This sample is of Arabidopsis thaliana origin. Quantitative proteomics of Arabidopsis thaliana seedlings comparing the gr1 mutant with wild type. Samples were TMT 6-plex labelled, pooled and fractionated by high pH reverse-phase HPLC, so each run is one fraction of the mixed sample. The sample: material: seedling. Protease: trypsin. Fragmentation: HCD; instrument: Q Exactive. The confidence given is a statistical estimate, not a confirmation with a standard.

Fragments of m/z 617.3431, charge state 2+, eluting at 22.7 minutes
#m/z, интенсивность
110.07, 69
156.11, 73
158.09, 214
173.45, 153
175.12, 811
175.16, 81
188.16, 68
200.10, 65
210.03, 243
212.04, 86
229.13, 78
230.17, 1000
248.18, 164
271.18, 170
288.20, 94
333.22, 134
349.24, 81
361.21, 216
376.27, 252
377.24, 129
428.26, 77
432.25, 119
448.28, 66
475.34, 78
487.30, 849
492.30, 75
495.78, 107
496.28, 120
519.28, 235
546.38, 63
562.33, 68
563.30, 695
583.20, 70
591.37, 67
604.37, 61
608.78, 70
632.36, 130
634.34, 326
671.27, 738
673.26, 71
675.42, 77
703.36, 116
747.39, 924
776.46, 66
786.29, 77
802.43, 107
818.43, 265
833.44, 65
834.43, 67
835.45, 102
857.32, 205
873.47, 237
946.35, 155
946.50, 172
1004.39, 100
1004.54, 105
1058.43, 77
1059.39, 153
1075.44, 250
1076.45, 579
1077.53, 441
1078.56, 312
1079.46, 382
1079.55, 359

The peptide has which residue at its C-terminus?
R (arginine).

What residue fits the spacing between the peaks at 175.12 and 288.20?
The gap amounts to 113.08; the matching residue is leucine or isoleucine (L/I) at residue mass 113.08.

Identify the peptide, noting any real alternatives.
[TMT6plex]-MASIDAQLR
Confidence: near certain

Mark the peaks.
175.12: y1; 288.20: y2; 487.30: y4; 802.43: y7; 873.47: y8; 361.21: b1; 432.25: b2; 519.28: b3; 632.36: b4; 747.39: b5; 818.43: b6; 946.50: b7; 158.09: y1-NH3; 271.18: y2-NH3; 333.22: a1; 604.37: a4; 230.17: whole tag

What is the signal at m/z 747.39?
The ion observed at m/z 747.39 is b5. It represents the first 5 residues (MASID), charge 1+.